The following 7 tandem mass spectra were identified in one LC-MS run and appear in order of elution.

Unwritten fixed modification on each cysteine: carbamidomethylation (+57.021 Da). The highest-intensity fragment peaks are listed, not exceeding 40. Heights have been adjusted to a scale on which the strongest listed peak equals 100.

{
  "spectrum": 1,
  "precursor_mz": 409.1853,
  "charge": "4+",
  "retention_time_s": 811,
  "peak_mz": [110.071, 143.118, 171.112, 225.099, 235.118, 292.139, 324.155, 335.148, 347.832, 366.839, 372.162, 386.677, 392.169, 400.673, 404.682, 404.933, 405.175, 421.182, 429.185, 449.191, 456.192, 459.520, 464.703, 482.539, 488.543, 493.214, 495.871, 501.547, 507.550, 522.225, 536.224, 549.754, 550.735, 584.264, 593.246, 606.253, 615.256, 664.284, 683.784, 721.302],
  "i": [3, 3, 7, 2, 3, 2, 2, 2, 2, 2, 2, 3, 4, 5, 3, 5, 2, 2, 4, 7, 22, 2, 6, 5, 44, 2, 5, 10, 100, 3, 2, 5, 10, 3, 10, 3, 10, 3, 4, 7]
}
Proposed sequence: LGPHEGGAGHGAGSGGCR
Probability correct: 99%
Mods: only the fixed ones
Peak annotations:
110.071	imm(H)
143.118	a2
171.112	b2
225.099	y4++
235.118	int(PH)
292.139	int(GPH)
324.155	b11+++
335.148	y2
347.832	b12+++
366.839	b13+++
392.169	y3
404.682	p-H2O++++
404.933	p-NH3++++
421.182	int(GPHE)
449.191	y4
456.192	y15+++
488.543	y16+++
507.550	y17+++
522.225	y12++
536.224	y5
549.754	b13++
550.735	y13++
584.264	b14-H2O++
593.246	y6
606.253	y14-H2O++
615.256	y14++
664.284	y7
683.784	y15++
721.302	y8

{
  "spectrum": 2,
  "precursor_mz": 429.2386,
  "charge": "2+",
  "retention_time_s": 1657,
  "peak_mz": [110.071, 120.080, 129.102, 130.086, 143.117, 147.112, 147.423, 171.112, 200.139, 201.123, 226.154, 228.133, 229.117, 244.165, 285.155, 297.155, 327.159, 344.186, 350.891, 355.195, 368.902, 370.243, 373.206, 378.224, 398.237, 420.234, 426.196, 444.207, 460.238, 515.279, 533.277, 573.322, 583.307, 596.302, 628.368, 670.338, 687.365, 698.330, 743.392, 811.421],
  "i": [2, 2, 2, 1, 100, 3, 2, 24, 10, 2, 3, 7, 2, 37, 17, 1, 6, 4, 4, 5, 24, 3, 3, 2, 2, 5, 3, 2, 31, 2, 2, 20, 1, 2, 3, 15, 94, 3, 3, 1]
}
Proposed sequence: GINLSEPK
Probability correct: 99%
Mods: none
Peak annotations:
129.102	y1-H2O
130.086	y1-NH3
143.117	a2
147.112	y1
171.112	b2
200.139	int(IN-CO)
201.123	int(LS)
226.154	y2-H2O
228.133	int(IN)
244.165	y2
285.155	b3
344.186	y6++
355.195	y3-H2O
370.243	a4
373.206	y3
398.237	b4
420.234	p-H2O++
444.207	int(NLSE)
460.238	y4
573.322	y5
596.302	b6-H2O
670.338	y6-NH3
687.365	y6

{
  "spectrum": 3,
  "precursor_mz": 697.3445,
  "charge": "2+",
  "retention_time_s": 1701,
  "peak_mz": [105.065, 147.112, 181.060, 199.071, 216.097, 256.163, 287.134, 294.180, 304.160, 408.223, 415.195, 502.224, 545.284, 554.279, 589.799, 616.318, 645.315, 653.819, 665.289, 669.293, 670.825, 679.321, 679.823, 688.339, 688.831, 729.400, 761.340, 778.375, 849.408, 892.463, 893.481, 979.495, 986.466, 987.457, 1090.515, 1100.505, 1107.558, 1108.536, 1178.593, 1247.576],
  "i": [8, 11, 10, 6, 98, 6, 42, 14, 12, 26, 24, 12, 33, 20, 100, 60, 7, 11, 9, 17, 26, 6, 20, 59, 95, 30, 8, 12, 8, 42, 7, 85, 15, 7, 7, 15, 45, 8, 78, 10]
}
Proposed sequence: SQAQSYIAHNFK
Probability correct: 99%
Mods: none
Peak annotations:
147.112	y1
199.071	b2-NH3
216.097	b2
287.134	b3
294.180	y2
408.223	y3
415.195	b4
502.224	b5
545.284	y4
554.279	y9++
589.799	y10++
616.318	y5
645.315	y11-NH3++
653.819	y11++
665.289	b6
688.339	p-H2O++
688.831	p-NH3++
729.400	y6
761.340	b7-NH3
778.375	b7
849.408	b8
892.463	y7
979.495	y8
986.466	b9
1090.515	y9-NH3
1100.505	b10
1107.558	y9
1178.593	y10
1247.576	b11

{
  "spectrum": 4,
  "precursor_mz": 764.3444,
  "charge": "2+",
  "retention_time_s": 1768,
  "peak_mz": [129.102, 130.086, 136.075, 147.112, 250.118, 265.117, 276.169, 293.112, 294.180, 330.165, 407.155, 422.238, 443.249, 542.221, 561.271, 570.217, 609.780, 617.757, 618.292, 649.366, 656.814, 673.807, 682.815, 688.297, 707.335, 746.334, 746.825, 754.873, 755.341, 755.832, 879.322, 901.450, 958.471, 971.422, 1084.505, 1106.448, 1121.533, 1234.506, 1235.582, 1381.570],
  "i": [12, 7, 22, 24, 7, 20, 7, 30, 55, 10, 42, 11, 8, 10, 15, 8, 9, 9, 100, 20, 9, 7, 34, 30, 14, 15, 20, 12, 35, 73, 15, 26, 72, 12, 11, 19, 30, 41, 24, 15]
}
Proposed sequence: YENYGHDNLQFK
Probability correct: 99%
Mods: none
Peak annotations:
129.102	y1-H2O
130.086	y1-NH3
136.075	imm(Y)
147.112	y1
265.117	a2
276.169	y2-H2O
293.112	b2
294.180	y2
407.155	b3
422.238	y3
542.221	a4
561.271	y9++
570.217	b4
609.780	y10-NH3++
617.757	b10++
618.292	y10++
649.366	y5
673.807	y11-H2O++
682.815	y11++
755.341	p-H2O++
755.832	p-NH3++
879.322	b7
901.450	y7
958.471	y8
1106.448	b9
1121.533	y9
1234.506	b10
1235.582	y10
1381.570	b11

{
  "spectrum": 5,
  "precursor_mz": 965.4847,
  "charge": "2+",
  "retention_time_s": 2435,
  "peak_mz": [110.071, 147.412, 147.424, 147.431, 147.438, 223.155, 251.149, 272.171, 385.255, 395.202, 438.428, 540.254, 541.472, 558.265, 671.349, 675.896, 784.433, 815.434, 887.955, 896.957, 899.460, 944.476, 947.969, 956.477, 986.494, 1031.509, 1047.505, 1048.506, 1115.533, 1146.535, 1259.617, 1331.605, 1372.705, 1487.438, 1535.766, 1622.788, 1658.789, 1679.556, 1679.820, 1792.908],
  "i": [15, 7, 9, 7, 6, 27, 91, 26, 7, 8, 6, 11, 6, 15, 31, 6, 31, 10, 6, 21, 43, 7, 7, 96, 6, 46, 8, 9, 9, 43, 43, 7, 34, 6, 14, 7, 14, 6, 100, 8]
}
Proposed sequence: HLGSYLLDSENTSGALPR
Probability correct: 99%
Mods: none
Peak annotations:
110.071	imm(H)
223.155	a2
251.149	b2
272.171	y2
385.255	y3
395.202	b4
540.254	b5-H2O
558.265	b5
671.349	b6
784.433	b7
815.434	y8
887.955	y17-H2O++
896.957	y17++
899.460	b8
944.476	y9
956.477	p-H2O++
986.494	b9
1031.509	y10
1115.533	b10
1146.535	y11
1259.617	y12
1372.705	y13
1535.766	y14
1622.788	y15
1658.789	b16
1679.820	y16
1792.908	y17

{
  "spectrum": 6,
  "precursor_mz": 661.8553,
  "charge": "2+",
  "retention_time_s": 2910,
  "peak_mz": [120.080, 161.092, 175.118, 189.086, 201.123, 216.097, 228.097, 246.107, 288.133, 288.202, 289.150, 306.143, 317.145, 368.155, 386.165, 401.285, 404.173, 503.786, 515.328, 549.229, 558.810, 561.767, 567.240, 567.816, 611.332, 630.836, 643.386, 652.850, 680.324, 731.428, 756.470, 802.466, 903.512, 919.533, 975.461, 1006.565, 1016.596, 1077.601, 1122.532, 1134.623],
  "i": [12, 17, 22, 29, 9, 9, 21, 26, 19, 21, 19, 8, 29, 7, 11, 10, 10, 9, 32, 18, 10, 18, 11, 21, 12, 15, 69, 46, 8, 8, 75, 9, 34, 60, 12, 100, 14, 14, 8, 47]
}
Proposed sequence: TSGASYLQNLLR
Probability correct: 99%
Mods: none
Peak annotations:
161.092	a2
175.118	y1
189.086	b2
216.097	int(SGA)
228.097	b3-H2O
246.107	b3
288.202	y2
289.150	a4
317.145	b4
386.165	b5-H2O
401.285	y3
404.173	b5
503.786	y8++
515.328	y4
549.229	b6-H2O
558.810	y10-H2O++
567.240	b6
567.816	y10++
611.332	y11++
643.386	y5
652.850	p-H2O++
680.324	b7
756.470	y6
919.533	y7
1006.565	y8
1077.601	y9
1134.623	y10

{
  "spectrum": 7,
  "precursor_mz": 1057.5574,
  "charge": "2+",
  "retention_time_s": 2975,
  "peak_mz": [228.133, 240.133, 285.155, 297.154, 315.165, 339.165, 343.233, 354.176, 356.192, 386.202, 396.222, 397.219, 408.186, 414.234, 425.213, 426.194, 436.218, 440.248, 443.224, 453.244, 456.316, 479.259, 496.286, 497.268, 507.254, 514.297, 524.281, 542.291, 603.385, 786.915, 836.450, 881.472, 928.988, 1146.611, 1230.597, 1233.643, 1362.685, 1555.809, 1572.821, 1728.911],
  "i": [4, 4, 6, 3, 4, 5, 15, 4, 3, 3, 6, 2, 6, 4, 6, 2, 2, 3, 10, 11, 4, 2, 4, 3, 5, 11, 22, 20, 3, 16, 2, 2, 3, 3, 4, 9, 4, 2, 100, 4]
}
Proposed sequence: ASVQGVPLESSNNDIFLPVK
Probability correct: 99%
Mods: none
Peak annotations:
228.133	int(VQ)
240.133	b3-H2O
285.155	int(VQG)
297.154	int(SVQ-H2O)
315.165	int(SVQ)
343.233	y3
386.202	b4
425.213	b5-H2O
426.194	b5-NH3
443.224	b5
456.316	y4
514.297	a6
524.281	b6-H2O
542.291	b6
603.385	y5
786.915	y14++
836.450	y15++
881.472	b9
928.988	y17++
1146.611	y10
1233.643	y11
1362.685	y12
1572.821	y14
1728.911	y16

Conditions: Recorded for this sample: run type: standard. Note that fragmentation was by HCD. The peptides are synthetic standards.